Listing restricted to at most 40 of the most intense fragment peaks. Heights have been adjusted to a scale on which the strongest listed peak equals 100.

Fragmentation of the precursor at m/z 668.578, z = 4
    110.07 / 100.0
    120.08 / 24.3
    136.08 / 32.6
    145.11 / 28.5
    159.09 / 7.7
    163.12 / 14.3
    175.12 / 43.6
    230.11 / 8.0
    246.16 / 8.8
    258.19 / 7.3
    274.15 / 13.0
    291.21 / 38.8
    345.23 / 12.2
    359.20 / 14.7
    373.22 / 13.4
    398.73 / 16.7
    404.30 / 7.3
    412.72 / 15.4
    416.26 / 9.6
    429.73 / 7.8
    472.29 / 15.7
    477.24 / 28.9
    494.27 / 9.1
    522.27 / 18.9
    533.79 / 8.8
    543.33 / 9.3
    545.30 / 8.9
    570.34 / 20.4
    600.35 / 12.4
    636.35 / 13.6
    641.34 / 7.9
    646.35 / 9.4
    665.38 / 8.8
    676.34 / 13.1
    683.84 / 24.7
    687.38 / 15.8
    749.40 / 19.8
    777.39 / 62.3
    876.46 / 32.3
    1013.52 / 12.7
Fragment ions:
175.12	y1
545.30	y4
676.34	y5
777.39	y6
876.46	y7
1013.52	y8
274.15	b1
373.22	b2
472.29	b3
543.33	b4
600.35	b5
687.38	b6
412.72	b7++
477.24	b8++
533.79	b9++
683.84	b12++
429.73	y7-H2O++
246.16	a1
345.23	a2
110.07	H immonium
136.08	Y immonium
145.11	cleaved tag
Top candidate: [iTRAQ4plex]-EVVAGSHELGQDYEHVTMLQER
P(correct): 0.99
Mods: an iTRAQ 4-plex tag on the N-terminus
Calculated monoisotopic mass: 2670.2830 Da
Backbone bonds with an ion: 16 of 21
Protein: Spectrin beta chain, non-erythrocytic 1 (Sptbn1, Q62261)
Organism: Mus musculus

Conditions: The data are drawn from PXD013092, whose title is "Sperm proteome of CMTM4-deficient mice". Source species: Mus musculus. Sample conditions: material: sperm; itraq mix: Cmtm4 knockout and wild type. Proteolytic enzyme: trypsin. Instrument: Q Exactive.